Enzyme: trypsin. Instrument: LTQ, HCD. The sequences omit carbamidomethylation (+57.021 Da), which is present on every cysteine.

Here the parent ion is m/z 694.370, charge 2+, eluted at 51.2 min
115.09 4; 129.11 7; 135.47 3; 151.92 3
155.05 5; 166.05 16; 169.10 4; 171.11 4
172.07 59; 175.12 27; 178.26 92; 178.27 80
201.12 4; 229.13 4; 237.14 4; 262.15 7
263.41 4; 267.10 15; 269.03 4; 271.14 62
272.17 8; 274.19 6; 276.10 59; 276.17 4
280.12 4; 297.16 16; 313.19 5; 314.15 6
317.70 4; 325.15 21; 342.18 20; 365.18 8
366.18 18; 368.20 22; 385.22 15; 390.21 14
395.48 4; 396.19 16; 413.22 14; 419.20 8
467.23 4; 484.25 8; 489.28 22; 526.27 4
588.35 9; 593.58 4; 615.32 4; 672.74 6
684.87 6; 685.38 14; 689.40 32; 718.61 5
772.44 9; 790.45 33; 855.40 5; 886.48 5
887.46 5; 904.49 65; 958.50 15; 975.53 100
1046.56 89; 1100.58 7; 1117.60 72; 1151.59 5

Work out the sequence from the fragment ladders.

Precursor m/z = 694.370, charge = 2+, neutral mass = 1386.725 Da.

y series (read from the C-terminus; start 19.018, water plus a proton):
y1 175.12: +156.10 = R
y2 276.17: +101.05 = T
y3 390.21: +114.04 = N
y4 489.28: +99.07 = V
y5 588.35: +99.07 = V
y6 689.40: +101.05 = T
y7 790.45: +101.05 = T
y8 904.49: +114.04 = N
y9 975.53: +71.04 = A
y10 1046.56: +71.03 = A
y11 1117.60: +71.04 = A
Last y -> MH+ (whole peptide): 270.13 = a gap consistent with N + R

Start at 1.007 (a proton) and follow the b series from the N-terminus:
b2 172.07: +171.06 = a gap consistent with G + N
b3 271.14: +99.07 = V
b4 342.18: +71.04 = A
b5 413.22: +71.04 = A
b6 484.25: +71.03 = A

Putting the steps together: [gap 171.06]VAAANTTVVNTR. This is not a full sequence.

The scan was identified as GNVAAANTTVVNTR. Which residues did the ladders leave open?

GN accounts for the 171.06 gap (calc. 171.064).
Calculated mass 1386.722 Da; observed 1386.725 Da.

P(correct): 99%
Annotated peaks:
175.12  y1
276.17  y2
390.21  y3
489.28  y4
588.35  y5
689.40  y6
790.45  y7
904.49  y8
975.53  y9
1046.56  y10
1117.60  y11
172.07  b2
271.14  b3
342.18  b4
413.22  b5
484.25  b6
772.44  y7-H2O
886.48  y8-H2O
887.46  y8-NH3
958.50  y9-NH3
1100.58  y11-NH3
155.05  b2-NH3
325.15  b4-NH3
396.19  b5-NH3
467.23  b6-NH3
385.22  a5
171.11  internal VA
201.12  internal TV
313.19  internal VVN